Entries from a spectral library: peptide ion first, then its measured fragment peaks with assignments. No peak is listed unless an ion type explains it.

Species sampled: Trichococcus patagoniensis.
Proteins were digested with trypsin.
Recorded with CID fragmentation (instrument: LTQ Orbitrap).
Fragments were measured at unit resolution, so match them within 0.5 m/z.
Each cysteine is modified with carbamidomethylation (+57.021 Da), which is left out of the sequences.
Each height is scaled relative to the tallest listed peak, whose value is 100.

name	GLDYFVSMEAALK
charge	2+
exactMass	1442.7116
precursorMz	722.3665
285.77=10 = b_3
431.11=10 = b_4-H2O
531.27=43 = y_5
579.51=11 = y_10++
595.83=41 = b_5
637.09=17 = y_11++
695.11=54 = b_6
749.38=100 = y_7
754.18=9 = a_7
781.99=10 = b_7
848.20=70 = y_8
995.37=40 = y_9
1113.25=36 = b_10
1158.27=20 = y_10
1184.08=20 = b_11
1297.36=23 = b_12
Certainty: very strong

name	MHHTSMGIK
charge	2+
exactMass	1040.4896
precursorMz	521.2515
260.15=41 = y_2
317.30=17 = y_3
511.96=99 = precursor-H2O++
636.08=27 = y_6
782.26=100 = b_7
895.51=38 = b_8
Certainty: strong

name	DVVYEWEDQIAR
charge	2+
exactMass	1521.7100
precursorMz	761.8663
246.35=14 = y_2
487.38=16 = y_4
587.97=12 = b_5-H2O
605.40=15 = y_9++
606.14=38 = b_5
654.76=100 = y_10++
731.55=39 = y_6
752.99=15 = precursor-H2O++
774.07=18 = b_6-H2O
792.11=27 = b_6
917.38=82 = y_7
921.05=78 = b_7
1046.40=68 = y_8
1209.52=58 = y_9
1277.40=35 = b_10
1308.64=13 = y_10
1348.29=45 = b_11
Certainty: very strong